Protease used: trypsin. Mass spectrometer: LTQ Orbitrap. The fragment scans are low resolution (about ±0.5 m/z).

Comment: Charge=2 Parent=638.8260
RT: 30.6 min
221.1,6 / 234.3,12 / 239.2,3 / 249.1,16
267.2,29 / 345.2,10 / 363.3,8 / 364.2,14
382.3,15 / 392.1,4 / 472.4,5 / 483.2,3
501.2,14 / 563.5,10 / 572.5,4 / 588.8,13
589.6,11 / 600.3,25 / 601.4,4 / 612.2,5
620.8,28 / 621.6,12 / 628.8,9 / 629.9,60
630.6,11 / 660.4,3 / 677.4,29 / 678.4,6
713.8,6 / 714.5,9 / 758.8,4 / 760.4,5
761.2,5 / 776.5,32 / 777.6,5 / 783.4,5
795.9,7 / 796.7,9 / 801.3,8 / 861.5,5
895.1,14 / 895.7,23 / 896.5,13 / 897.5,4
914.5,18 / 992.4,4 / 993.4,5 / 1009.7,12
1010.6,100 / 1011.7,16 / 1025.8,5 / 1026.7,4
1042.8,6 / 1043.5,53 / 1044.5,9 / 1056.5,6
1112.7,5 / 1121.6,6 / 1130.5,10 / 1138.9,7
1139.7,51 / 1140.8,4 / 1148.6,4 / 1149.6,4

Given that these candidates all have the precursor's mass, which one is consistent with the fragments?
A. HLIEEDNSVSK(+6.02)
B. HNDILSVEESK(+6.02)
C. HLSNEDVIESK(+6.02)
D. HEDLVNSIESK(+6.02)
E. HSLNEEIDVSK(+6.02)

D

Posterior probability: 98%
Peak labels: 895.7 = y8, 1010.6 = y9 +D, 1139.7 = y10 +E, 267.2 = b2 +HE, 382.3 = b3 +D, 1121.6 = y10-H2O, 249.1 = b2-H2O, 364.2 = b3-H2O, 239.2 = a2, 629.9 = prec-H2O²⁺, 1011.7 = y9 M+1, 1140.8 = y10 M+1